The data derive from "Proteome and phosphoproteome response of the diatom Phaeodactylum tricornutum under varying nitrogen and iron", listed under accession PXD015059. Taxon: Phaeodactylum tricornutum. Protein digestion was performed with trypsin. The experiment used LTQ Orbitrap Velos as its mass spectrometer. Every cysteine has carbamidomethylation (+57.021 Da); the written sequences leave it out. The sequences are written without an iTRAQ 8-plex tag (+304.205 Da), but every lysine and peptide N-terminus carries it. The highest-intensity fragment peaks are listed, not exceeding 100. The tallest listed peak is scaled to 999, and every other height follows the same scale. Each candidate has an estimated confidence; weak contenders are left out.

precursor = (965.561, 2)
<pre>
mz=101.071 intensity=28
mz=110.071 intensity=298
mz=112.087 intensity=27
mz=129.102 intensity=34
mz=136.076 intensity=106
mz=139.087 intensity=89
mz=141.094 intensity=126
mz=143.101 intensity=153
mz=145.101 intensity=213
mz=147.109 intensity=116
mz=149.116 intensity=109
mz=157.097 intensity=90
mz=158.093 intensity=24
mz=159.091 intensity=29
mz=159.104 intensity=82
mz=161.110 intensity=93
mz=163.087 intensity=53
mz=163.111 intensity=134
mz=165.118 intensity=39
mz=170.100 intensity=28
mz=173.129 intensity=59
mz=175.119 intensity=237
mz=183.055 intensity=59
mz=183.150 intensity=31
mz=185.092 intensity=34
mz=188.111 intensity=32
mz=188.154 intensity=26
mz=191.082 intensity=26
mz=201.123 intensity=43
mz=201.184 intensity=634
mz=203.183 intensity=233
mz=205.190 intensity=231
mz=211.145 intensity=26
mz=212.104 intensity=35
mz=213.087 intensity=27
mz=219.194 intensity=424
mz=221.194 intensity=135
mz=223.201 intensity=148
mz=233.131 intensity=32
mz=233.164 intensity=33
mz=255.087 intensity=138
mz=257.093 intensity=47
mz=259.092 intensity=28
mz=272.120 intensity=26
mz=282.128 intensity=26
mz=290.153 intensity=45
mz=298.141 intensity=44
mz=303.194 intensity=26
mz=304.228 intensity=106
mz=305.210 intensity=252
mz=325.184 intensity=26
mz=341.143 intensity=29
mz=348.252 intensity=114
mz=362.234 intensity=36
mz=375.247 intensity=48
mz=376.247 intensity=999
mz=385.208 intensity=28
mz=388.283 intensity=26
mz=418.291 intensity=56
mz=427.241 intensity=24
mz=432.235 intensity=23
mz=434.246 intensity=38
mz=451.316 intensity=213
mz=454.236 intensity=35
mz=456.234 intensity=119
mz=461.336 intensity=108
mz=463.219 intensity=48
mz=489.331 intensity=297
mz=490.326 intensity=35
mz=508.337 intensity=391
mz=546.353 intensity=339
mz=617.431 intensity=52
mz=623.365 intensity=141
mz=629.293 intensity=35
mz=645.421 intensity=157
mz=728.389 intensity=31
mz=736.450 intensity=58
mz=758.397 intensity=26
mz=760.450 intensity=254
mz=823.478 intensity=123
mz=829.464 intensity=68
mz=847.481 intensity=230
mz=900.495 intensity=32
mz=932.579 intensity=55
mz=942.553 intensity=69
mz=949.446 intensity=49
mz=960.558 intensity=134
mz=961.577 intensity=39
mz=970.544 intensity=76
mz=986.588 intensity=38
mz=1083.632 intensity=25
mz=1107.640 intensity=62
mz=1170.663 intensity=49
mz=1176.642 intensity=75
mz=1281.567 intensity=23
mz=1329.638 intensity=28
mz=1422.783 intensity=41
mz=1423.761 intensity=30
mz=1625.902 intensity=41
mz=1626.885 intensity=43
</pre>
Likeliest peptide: ALGVDSLFSIDGK - 0.99
Elemental formula: C73[13C]14H144N20[15N]2O26; Source protein: Protein translocase subunit SecA (secA, B7FNY2); Protein positions: 283-295; Protein's organism: Phaeodactylum tricornutum; Residues whose order the peaks leave open: none
Annotation: 305.210: cleaved tag, 348.252: a1, 376.247: b1, 385.208: int(LGVD), 451.316: y1, 461.336: a2, 463.219: int(DSLF), 489.331: b2, 490.326: y2-H2O, 508.337: y2, 546.353: b3, 623.365: y3, 645.421: b4, 736.450: y4, 760.450: b5, 823.478: y5, 829.464: b6-H2O, 847.481: b6, 942.553: b7-H2O, 960.558: b7, 970.544: y6, 1083.632: y7, 1107.640: b8, 1170.663: y8, 1176.642: b9-H2O, 1422.783: b11, 1423.761: y11-H2O